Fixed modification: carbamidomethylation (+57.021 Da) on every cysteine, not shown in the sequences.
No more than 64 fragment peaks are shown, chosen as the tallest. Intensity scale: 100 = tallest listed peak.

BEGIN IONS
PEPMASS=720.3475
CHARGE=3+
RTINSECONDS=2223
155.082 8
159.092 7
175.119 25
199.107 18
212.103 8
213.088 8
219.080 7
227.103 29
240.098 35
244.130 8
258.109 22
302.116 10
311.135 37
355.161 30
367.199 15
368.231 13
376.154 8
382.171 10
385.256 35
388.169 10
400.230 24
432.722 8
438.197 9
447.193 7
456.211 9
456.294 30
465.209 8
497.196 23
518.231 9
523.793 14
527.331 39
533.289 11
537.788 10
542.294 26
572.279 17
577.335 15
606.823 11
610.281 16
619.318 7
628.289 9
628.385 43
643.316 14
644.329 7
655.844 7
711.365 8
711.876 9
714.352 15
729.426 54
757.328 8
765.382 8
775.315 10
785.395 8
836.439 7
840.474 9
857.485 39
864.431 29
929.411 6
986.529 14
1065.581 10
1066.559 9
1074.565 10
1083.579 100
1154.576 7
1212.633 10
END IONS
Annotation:
mz,ion
175.119,y1
199.107,int EP-CO
219.080,int M[+15.9949]A
227.103,int EP
240.098,b2-H2O
244.130,int TAA
258.109,b2
311.135,b3-H2O
355.161,int PEQ
368.231,y3-NH3
376.154,int DLM[+15.9949]
382.171,b4-H2O
385.256,y3
447.193,int ADLM[+15.9949]
456.211,int PEQT
456.294,y4
497.196,b5-H2O
527.331,y5
533.289,y10-H2O^2+
542.294,y10^2+
610.281,b6-H2O
628.289,b6
628.385,y6
714.352,prec-H2O^3+
729.426,y7
857.485,y8
929.411,b9-H2O
986.529,y9
1066.559,y10-NH3
1083.579,y10
1212.633,y11
Candidates:
#1 EQAADLM[+15.9949]ATEPEQTTAAPLR (high)
Elemental formula: C89H147N25O35S | Monoisotopic mass: 2158.0212 Da | Precursor error: -0.3 ppm | Species: Frankia alni | Observed mass: 2158.021 Da

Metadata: The sample analysed here came from Frankia alni ACN14a. Recorded for this sample: strain: ACN14a. Proteins were cut into peptides with trypsin. Note that the instrument was Q Exactive.